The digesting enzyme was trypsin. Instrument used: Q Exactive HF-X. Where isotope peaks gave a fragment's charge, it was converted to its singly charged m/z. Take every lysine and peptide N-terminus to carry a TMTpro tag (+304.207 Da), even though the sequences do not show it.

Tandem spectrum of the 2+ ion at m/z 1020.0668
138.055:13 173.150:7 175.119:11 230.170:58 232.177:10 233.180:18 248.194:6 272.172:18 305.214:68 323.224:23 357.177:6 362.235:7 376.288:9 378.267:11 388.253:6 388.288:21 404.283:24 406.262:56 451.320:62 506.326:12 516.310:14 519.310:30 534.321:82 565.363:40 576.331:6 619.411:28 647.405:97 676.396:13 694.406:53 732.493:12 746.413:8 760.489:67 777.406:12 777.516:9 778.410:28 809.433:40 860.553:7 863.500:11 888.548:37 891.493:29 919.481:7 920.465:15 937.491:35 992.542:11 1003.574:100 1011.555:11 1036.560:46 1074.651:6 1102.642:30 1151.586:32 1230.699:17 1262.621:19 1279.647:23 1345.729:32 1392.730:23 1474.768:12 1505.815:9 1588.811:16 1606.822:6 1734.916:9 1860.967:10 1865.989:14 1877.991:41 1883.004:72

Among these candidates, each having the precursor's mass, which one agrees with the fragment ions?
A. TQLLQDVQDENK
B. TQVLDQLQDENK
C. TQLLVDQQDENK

Chosen: A (TQLLQDVQDENK).

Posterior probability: 99%
Fragment annotation:
intact tag: 305.214
int. LQD: 357.177
a1: 378.267
b1: 406.262
y1: 451.320
a2: 506.326
b2-H2O: 516.310
b2: 534.321
y2: 565.363
a3: 619.411
b3: 647.405
y3-H2O: 676.396
y3: 694.406
a4: 732.493
b4: 760.489
y4: 809.433
a5: 860.553
b5: 888.548
y5-H2O: 919.481
y5-NH3: 920.465
y5: 937.491
b6: 1003.574
precursor-NH3²⁺: 1011.555
y6: 1036.560
a7: 1074.651
b7: 1102.642
y7: 1151.586
b8: 1230.699
y8-NH3: 1262.621
y8: 1279.647
b9: 1345.729
y9: 1392.730
b10: 1474.768
y10: 1505.815
b11: 1588.811